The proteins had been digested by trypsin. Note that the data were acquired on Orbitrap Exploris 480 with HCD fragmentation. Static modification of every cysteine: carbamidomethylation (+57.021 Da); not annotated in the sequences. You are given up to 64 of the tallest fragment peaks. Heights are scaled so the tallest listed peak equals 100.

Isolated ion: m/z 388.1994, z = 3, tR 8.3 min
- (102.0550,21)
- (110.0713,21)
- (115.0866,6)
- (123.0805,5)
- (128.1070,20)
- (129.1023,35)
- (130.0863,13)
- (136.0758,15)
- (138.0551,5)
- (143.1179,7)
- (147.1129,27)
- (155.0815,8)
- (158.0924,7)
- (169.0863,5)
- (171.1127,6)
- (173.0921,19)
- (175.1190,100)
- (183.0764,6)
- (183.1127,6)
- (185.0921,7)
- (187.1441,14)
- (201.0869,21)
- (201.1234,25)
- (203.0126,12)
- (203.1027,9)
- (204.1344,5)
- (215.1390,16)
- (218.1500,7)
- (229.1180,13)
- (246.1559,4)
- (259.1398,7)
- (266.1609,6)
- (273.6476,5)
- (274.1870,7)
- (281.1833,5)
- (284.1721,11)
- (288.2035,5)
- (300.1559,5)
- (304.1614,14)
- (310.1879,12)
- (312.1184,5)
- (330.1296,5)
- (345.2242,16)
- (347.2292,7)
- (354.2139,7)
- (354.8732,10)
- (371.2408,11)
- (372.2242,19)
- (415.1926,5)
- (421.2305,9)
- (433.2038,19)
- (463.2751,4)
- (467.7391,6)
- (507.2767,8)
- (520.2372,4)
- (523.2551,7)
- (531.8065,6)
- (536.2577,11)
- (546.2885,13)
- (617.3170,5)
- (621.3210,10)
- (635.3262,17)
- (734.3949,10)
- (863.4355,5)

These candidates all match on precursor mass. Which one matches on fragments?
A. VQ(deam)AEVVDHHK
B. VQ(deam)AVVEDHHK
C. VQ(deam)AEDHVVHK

VQ(deam)AEVVDHHK, choice A. b and y ions with a match: 10 for A, 8 for B and 8 for C.

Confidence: confident, 98%
Annotated peaks: y1-H2O at 129.1023; y1 at 147.1129; a2 at 201.1234; immonium E at 102.0550; immonium H at 110.0713; y5 at 635.3262; y1-NH3 at 130.0863; b2 at 229.1180; y4 at 536.2577; y2 at 284.1721; y6 at 734.3949; y3 at 421.2305; y9-H2O++ at 523.2551; y8++ at 467.7391; y2-H2O at 266.1609; int(Q(deam)AE) at 330.1296; int(Q(deam)AE-H2O) at 312.1184; b3 at 300.1559; y5-H2O at 617.3170; y7 at 863.4355